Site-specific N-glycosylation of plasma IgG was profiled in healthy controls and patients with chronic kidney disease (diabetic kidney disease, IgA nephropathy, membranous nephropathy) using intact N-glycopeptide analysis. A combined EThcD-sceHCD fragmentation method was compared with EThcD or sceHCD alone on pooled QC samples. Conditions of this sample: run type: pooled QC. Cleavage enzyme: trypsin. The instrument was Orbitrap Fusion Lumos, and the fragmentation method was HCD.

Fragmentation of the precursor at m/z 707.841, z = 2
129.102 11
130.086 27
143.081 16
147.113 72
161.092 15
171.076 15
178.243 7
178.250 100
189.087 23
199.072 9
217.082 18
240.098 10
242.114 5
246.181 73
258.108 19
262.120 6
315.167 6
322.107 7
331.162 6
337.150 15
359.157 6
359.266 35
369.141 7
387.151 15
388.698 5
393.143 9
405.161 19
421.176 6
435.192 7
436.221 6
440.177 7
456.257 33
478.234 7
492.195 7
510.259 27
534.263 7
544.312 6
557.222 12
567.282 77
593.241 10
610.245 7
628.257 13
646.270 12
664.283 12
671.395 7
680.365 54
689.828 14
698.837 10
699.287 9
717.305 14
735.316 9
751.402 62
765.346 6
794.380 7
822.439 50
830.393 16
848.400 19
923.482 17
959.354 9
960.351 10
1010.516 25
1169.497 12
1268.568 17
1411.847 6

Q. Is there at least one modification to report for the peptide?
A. Yes; trioxidation on C11.

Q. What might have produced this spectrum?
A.
* STSESTAALGC[+47.9847]LVK 0.90

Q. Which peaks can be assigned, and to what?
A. 129.102: y1-H2O; 130.086: y1-NH3; 143.081: internal AA; 147.113: y1; 161.092: a2; 171.076: b2-H2O; 189.087: b2; 199.072: internal SE-H2O; 217.082: internal SE; 246.181: y2; 258.108: b3-H2O; 322.107: internal LGC[+47.9847]; 331.162: internal STAA; 359.266: y3; 387.151: b4-H2O; 393.143: internal ALGC[+47.9847]; 405.161: b4; 421.176: internal GC[+47.9847]LV; 435.192: internal LGC[+47.9847]L; 492.195: b5; 510.259: y4; 567.282: y5; 593.241: b6; 646.270: b7-H2O; 664.283: b7; 680.365: y6; 698.837: p-H2O++; 717.305: b8-H2O; 735.316: b8; 751.402: y7; 822.439: y8; 830.393: b9-H2O; 848.400: b9; 923.482: y9; 1010.516: y10; 1169.497: b12; 1268.568: b13

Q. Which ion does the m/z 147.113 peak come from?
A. The signal at m/z 147.113 is annotated y1: the last residue (K), charge 1+.

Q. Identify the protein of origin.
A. Immunoglobulin heavy constant gamma 2 (IGHG2, P01859), residues 17 to 30; the same sequence is also encoded elsewhere (other genes: 1).

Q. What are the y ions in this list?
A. y1, y2, y3, y4, y5, y6, y7, y8, y9 and y10.

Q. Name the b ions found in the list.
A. b2, b4, b5, b6, b7, b8, b9, b12 and b13.